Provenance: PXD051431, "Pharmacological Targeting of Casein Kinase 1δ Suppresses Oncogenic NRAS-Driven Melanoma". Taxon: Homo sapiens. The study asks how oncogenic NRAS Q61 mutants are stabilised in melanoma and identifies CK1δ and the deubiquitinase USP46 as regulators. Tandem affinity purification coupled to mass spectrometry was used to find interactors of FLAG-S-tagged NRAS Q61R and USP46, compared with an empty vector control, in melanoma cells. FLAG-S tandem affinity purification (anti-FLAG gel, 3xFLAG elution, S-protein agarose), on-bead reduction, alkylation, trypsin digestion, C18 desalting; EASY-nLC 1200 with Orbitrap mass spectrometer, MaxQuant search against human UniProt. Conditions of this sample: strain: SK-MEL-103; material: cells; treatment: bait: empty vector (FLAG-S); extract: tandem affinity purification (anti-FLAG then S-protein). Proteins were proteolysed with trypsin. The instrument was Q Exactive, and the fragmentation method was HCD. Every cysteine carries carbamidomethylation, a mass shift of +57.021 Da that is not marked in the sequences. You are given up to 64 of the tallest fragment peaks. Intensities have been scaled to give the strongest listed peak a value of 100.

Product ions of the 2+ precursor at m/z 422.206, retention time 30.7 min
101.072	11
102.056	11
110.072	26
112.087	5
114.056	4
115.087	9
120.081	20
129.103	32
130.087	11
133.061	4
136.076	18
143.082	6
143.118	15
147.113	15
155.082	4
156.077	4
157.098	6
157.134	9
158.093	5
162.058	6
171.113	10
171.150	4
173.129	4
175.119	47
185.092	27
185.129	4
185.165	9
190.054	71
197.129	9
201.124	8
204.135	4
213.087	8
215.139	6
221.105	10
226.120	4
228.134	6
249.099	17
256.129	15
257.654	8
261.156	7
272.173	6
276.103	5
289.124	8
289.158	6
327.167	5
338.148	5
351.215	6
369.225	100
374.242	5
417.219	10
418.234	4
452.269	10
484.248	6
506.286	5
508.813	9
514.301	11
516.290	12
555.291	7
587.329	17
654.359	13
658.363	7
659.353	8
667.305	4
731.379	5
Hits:
* [+42.0106]-M[+15.9949]VADPPR, 0.99
Calculated monoisotopic mass: 842.3956 Da
Backbone bonds with an ion: 6 of 6
Protein's organism: Homo sapiens
Observed mass: 842.397 Da
Order not shown by the fragments: none
Matched peaks:
101.072	11 = unknown
102.056	11 = unknown
110.072	26 = unknown
112.087	5 = imm. R-NH3
114.056	4 = unknown
115.087	9 = unknown
120.081	20 = unknown
129.103	32 = unknown
130.087	11 = unknown
133.061	4 = unknown
136.076	18 = unknown
143.082	6 = unknown
143.118	15 = unknown
147.113	15 = unknown
155.082	4 = unknown
156.077	4 = unknown
157.098	6 = unknown
157.134	9 = unknown
158.093	5 = y1-NH3
162.058	6 = a1
171.113	10 = unknown
171.150	4 = unknown
173.129	4 = unknown
175.119	47 = y1
185.092	27 = unknown
185.129	4 = unknown
185.165	9 = unknown
190.054	71 = b1
197.129	9 = unknown
201.124	8 = unknown
204.135	4 = unknown
213.087	8 = unknown
215.139	6 = unknown
221.105	10 = unknown
226.120	4 = unknown
228.134	6 = unknown
249.099	17 = unknown
256.129	15 = unknown
257.654	8 = unknown
261.156	7 = unknown
272.173	6 = y2
276.103	5 = unknown
289.124	8 = b2
289.158	6 = unknown
327.167	5 = unknown
338.148	5 = unknown
351.215	6 = y3-H2O
369.225	100 = y3
374.242	5 = unknown
417.219	10 = unknown
418.234	4 = unknown
452.269	10 = unknown
484.248	6 = y4
506.286	5 = unknown
508.813	9 = unknown
514.301	11 = unknown
516.290	12 = unknown
555.291	7 = y5
587.329	17 = unknown
654.359	13 = y6
658.363	7 = unknown
659.353	8 = unknown
667.305	4 = unknown
731.379	5 = unknown